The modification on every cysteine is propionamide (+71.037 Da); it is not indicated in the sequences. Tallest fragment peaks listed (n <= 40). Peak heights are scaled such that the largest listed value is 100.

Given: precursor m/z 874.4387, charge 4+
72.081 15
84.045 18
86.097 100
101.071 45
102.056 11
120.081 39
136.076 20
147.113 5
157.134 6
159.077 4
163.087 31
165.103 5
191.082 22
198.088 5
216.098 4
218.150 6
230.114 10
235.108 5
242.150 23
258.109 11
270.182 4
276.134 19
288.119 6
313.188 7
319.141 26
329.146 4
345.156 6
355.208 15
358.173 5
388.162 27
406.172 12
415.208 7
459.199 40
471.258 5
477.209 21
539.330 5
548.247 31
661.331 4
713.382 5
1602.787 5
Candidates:
1) [Carbamyl]-FQSAAIGALQEASEAYLVGLFEDTNLCAIHAK (0.40)
2) something unlisted (0.60)
Observed mass: 3493.726 Da
Annotated peaks:
- 72.081: imm V
- 84.045: imm E-H2O
- 86.097: imm L/I
- 101.071: imm Q
- 102.056: imm E
- 120.081: imm F
- 136.076: imm Y
- 147.113: y1+
- 159.077: internal SA
- 163.087: a1+
- 191.082: b1+
- 198.088: internal QS-H2O
- 216.098: internal QS
- 218.150: y2+
- 230.114: internal SAA
- 235.108: internal AY
- 242.150: internal LQ
- 258.109: internal QE
- 270.182: internal LVG
- 288.119: internal EAS
- 313.188: internal ALQ
- 319.141: b2+
- 329.146: internal QEA
- 355.208: y3+
- 358.173: internal QSAA
- 388.162: b3-H2O+
- 406.172: b3+
- 459.199: b4-H2O+
- 477.209: b4+
- 539.330: y5+
- 548.247: b5+
- 661.331: b6+
- 713.382: y6+
- 1602.787: y14+

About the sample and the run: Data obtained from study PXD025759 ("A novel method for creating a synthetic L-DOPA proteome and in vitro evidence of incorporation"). The sample analysed here came from Homo sapiens. Conditions of this sample: strain: SH-SY5Y; material: cell lysate tryptic digest (pooled, untreated cells); treatment: none (unconverted control digest); dose: none. The peptides come from proteins digested with trypsin. Spectra were acquired on Q Exactive.